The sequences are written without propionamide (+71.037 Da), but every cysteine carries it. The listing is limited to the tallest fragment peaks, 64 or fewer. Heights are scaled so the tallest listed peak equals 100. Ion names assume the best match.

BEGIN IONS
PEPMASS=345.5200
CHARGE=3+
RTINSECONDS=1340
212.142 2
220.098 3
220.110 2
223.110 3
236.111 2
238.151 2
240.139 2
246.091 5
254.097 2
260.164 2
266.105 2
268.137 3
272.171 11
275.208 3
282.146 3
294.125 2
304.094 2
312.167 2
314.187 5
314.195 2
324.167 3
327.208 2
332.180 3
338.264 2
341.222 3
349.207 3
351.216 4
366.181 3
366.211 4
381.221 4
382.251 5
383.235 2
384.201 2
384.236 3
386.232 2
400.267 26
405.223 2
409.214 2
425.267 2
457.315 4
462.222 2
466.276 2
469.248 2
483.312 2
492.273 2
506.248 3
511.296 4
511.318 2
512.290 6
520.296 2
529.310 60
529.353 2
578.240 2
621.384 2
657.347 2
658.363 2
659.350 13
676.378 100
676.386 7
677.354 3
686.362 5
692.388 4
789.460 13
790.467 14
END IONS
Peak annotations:
y2 +PR	272.171
y3 +K	400.267
y4 +E	529.310
y5 +F	676.378
y6 +L	789.460
b2 +CA	246.091
b4 +LF	506.248
y4-H2O	511.296
y5-H2O	658.363
y5-NH3	659.350
y6-H2O 2+	386.232
Proposed sequence: CALFEKPR, probability 0.99
Modifications: only the fixed ones
Molecular formula: C46H75N13O12S
Bond coverage: 5 of 7
Organism: Homo sapiens
Measured neutral mass: 1033.538 Da
Order taken from the database: C1-A2, P7-R8

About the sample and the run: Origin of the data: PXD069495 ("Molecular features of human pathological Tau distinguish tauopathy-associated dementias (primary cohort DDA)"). The sample is from Homo sapiens. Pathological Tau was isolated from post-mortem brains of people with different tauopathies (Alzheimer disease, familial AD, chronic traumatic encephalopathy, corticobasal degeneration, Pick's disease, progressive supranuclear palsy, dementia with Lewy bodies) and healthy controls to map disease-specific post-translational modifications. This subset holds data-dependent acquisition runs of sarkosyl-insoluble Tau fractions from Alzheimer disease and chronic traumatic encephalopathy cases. Recorded for this sample: material: cerebral cortex; clinical group: chronic traumatic encephalopathy; extract: sarkosyl-insoluble fraction. The digest was prepared with trypsin. Note that the instrument was timsTOF Pro.